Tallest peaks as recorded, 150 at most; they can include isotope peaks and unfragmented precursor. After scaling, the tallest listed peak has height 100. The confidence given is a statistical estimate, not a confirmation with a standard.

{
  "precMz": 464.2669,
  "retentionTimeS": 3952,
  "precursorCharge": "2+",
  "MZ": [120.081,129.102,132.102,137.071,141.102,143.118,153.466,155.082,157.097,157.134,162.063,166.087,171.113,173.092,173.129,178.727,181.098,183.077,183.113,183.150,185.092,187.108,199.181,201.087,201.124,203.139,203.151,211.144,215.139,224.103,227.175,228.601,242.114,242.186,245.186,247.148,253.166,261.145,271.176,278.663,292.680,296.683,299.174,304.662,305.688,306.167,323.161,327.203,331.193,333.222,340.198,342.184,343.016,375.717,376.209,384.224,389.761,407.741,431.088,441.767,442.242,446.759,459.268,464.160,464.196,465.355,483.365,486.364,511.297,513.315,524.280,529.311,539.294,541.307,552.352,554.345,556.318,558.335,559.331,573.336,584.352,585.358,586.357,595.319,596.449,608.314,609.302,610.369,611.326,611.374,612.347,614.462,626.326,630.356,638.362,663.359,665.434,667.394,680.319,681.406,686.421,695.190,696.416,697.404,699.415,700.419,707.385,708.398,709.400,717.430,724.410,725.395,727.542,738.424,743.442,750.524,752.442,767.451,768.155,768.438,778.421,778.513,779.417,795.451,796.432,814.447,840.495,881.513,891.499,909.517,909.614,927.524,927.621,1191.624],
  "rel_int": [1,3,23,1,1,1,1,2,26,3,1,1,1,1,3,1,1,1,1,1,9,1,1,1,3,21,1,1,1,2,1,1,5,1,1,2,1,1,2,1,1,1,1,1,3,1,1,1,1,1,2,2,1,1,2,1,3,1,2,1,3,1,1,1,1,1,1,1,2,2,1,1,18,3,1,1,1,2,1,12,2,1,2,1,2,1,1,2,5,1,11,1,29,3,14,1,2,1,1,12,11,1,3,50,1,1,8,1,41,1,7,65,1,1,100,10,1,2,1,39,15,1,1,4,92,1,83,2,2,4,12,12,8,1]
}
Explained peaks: y1 at 132.102; y2 at 203.139; y5 at 573.336; y6 at 686.421; y7 at 743.442; y8 at 840.495; b2 at 185.092; b3 at 242.114; b5 at 511.297; b6 at 626.326; b7 at 725.395; b8 at 796.432; b3-H2O at 224.103; b5-H2O(2+) at 247.148; b6-H2O at 608.314; b6-NH3 at 609.302; b6-H2O(2+) at 304.662; b7-H2O at 707.385; b8-H2O at 778.421; a2 at 157.097; a7 at 697.404; a8 at 768.438; precursor at 927.524; GL-CO internal at 143.118; PG internal at 155.082; GL internal at 171.113; GLRD internal at 442.242; PGLRD internal at 539.294; PGLRDV internal at 638.362
Top candidate: SPGLRDVAL
Chance of being right: 99%
Lower-ranked matches: none found
Molecular formula: C40H70N12O13; Monoisotopic mass: 926.5185 Da; Source protein: Mitogen-activated protein kinase kinase kinase 1 (MAP3K1, Q13233); Residues the ladder does not order: none

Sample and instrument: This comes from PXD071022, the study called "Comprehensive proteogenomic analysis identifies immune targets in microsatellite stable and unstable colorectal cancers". Taxonomy: Homo sapiens. Experimental condition: material: primary tumor tissue (colon); clinical group: colorectal adenocarcinoma; extract: HLA class I peptides (W6/32 immunoprecipitation). No protease step here; the peptides were measured undigested. Instrument used: Orbitrap Ascend.